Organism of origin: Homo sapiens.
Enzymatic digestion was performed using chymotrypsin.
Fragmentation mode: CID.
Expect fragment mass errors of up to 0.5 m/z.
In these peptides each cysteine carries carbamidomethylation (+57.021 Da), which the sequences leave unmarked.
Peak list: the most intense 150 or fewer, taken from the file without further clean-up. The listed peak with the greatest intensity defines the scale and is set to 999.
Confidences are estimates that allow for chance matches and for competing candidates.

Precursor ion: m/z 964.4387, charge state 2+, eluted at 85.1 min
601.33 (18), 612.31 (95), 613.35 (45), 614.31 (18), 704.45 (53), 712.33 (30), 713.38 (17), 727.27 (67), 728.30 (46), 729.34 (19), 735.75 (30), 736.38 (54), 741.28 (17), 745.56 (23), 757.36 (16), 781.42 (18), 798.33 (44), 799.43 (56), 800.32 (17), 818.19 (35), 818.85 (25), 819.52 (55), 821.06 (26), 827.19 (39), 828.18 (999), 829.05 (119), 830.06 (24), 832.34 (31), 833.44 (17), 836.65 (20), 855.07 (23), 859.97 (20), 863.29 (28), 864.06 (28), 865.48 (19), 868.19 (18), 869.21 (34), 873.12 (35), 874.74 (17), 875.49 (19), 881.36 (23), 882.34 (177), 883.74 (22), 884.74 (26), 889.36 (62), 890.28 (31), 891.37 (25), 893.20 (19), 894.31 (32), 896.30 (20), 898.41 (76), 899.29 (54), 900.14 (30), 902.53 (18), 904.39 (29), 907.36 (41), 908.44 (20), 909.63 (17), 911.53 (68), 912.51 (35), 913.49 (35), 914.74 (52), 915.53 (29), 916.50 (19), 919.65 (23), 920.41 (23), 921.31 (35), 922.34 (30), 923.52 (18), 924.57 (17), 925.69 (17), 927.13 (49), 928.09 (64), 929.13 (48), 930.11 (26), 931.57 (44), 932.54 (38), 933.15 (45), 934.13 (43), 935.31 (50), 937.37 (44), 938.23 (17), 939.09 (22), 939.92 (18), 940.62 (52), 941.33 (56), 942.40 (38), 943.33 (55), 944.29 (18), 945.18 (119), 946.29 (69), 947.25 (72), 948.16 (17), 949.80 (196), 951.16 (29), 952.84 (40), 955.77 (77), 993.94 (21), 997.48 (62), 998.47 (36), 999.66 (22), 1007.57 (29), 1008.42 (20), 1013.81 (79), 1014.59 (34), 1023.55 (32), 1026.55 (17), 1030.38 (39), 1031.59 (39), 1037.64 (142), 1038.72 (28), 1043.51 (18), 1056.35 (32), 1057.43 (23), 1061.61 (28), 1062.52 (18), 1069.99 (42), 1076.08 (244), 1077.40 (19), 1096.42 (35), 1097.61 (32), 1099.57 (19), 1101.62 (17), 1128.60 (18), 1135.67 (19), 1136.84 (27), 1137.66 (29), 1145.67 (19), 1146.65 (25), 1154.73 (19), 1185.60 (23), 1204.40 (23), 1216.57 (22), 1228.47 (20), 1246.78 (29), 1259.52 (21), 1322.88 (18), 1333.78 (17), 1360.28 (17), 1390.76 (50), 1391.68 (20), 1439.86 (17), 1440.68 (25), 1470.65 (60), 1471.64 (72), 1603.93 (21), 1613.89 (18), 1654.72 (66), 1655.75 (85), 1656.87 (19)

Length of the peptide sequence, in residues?
Number of residues: 16.

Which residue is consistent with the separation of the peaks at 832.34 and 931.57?
The difference is 99.23, which corresponds to valine (V), residue mass 99.07.

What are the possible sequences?
CLPSPNYVVADRTECF (prob. 99%)

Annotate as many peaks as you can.
712.33 y5
713.38 y5 M+1
827.19 y6
828.18 y14(2+)
832.34 b7
833.44 b7 M+1
882.34 b15(2+)
898.41 y7
899.29 y7 M+1
931.57 b8
997.48 y8
998.47 y8 M+1
1096.42 y9
1216.57 b11
1259.52 y10
1470.65 y12
1654.72 y14

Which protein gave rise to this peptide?
Plasminogen (PLG, P00747), residues 685 to 700.

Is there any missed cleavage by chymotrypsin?
1 skipped, after Y7.

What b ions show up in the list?
b7, b8, b11 and b15.

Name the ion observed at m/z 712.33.
Ion: y5. m/z: 712.33. Corresponds to the last 5 residues (RTECF), charge 1+.